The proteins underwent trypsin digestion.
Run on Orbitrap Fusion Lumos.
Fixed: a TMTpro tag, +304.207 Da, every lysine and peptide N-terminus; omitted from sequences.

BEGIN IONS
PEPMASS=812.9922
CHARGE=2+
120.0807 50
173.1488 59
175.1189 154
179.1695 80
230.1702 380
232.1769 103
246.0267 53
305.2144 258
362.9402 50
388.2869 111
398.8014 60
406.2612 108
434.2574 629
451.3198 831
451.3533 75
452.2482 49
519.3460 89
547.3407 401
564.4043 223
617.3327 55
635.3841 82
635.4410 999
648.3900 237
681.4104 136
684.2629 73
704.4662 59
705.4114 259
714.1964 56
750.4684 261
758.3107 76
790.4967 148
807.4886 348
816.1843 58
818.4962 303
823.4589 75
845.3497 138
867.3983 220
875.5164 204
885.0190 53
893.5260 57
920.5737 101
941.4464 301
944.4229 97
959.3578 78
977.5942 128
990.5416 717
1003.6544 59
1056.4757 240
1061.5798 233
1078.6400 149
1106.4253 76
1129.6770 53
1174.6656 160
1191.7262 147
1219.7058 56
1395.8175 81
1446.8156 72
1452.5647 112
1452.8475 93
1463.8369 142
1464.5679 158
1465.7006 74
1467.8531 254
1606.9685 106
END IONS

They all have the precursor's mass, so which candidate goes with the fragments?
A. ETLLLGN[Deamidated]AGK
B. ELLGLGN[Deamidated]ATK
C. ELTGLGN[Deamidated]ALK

C.

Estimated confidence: almost certain, 99%
Ion assignments: 305.2144 -> intact tag, 406.2612 -> a1, 434.2574 -> b1, 451.3198 -> y1, 519.3460 -> a2, 547.3407 -> b2, 564.4043 -> y2, 635.4410 -> y3, 648.3900 -> b3, 705.4114 -> b4, 750.4684 -> y4, 790.4967 -> a5, 807.4886 -> y5, 818.4962 -> b5, 875.5164 -> b6, 920.5737 -> y6, 977.5942 -> y7, 990.5416 -> b7, 1061.5798 -> b8, 1078.6400 -> y8, 1174.6656 -> b9, 1191.7262 -> y9